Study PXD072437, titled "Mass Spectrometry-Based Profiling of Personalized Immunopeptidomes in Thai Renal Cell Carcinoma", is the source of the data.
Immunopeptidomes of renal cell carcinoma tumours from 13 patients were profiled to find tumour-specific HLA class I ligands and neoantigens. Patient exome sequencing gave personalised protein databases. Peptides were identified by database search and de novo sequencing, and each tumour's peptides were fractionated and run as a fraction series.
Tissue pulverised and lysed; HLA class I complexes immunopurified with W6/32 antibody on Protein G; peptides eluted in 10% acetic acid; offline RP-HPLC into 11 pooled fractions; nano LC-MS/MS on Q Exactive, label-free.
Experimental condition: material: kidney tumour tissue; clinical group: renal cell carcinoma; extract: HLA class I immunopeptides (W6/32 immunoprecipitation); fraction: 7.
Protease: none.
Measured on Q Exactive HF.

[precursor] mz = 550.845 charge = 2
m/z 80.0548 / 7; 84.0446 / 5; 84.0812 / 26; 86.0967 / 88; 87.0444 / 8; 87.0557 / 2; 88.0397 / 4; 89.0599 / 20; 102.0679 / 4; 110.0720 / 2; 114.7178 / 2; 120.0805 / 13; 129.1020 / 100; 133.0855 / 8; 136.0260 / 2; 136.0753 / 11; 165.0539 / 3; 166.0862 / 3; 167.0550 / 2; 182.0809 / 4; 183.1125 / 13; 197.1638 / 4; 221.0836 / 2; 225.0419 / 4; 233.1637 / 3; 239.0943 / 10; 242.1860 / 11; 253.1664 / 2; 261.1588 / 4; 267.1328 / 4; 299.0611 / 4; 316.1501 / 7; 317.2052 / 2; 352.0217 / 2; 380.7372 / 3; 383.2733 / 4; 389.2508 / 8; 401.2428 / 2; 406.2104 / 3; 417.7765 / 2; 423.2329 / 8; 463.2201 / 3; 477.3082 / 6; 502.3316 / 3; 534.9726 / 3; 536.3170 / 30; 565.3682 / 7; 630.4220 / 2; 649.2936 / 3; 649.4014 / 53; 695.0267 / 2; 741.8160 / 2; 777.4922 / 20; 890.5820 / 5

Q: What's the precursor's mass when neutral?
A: 1099.675 Da, where the mass equals 2 times (m/z − 1.00728).

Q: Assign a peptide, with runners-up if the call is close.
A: [Gln->pyro-Glu]-QVLKLLRTF
Estimated confidence: secure
Could also be: none found

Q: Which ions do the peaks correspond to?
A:
ion	m/z
a1+	84.0446
imm. K-NH3	84.0812
imm. L/I	86.0967
imm. F	120.0805
y1+	166.0862
a2+	183.1125
int(LK)	242.1860
y2+	267.1328
y6-NH3++	380.7372
int(LLR)	383.2733
y6++	389.2508
y3-NH3+	406.2104
b7++	417.7765
y3+	423.2329
y4+	536.3170
b5+	565.3682
y5+	649.4014
y6+	777.4922
y7+	890.5820